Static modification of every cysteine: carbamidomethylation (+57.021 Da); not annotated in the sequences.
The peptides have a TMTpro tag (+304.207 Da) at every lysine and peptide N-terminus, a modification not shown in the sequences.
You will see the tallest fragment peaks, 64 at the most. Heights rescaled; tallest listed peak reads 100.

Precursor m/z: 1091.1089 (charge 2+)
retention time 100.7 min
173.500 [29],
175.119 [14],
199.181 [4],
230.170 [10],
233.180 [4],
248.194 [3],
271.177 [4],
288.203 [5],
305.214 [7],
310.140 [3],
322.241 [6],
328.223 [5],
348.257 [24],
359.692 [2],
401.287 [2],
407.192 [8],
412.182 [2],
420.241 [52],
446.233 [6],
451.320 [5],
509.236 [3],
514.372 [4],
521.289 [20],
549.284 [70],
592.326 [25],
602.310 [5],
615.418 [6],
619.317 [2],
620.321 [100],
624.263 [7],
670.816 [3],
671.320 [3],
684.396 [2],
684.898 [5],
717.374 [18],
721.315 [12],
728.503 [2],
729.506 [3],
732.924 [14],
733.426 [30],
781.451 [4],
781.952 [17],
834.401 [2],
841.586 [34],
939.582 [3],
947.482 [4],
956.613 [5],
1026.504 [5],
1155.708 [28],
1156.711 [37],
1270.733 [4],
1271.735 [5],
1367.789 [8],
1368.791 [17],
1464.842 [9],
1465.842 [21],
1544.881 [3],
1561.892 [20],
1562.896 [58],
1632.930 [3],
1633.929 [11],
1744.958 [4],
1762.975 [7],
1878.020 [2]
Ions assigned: 175.119 [y1+], 288.203 [y2+], 401.287 [y3+], 514.372 [y4+], 615.418 [y5+], 728.503 [y6+], 841.586 [y7+], 956.613 [y8+], 1155.708 [y10+], 1270.733 [y11+], 1367.789 [y12+], 684.396 [y12++], 1464.842 [y13+], 732.924 [y13++], 1561.892 [y14+], 781.451 [y14++], 1632.930 [y15+], 420.241 [b1+], 549.284 [b2+], 620.321 [b3+], 717.374 [b4+], 1026.504 [b7+], 271.177 [y2-NH3+], 939.582 [y8-NH3+], 1544.881 [y14-NH3+], 1744.958 [y16-NH3+], 602.310 [b3-H2O+], 521.289 [a2+], 592.326 [a3+], 310.140 [internal-PPD], 328.223 [internal-LIT], 407.192 [internal-PPPD], 412.182 [internal-PDAQ], 509.236 [internal-PPDAQ], 624.263 [internal-PPDAQD], 305.214 [whole tag], 1156.711 [y10+ M+1], 1271.735 [y11+ M+1]
Sequence: DEAPPPDAQDLITLLLR
Match confidence: 0.99
Calculated mass: 2180.2013 Da | Error: +0.9 ppm | Backbone bonds with an ion: 15 of 16 | Measured neutral mass: 2180.203 Da | Residues the ladder does not order: A8-Q9

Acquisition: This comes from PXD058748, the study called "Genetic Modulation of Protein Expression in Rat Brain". organism=Rattus norvegicus. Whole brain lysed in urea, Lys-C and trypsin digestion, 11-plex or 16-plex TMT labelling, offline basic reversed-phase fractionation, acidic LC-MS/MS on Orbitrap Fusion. The sample: material: whole brain. Proteins were digested with trypsin. For these measurements the instrument was Orbitrap Fusion and fragmentation was done by HCD.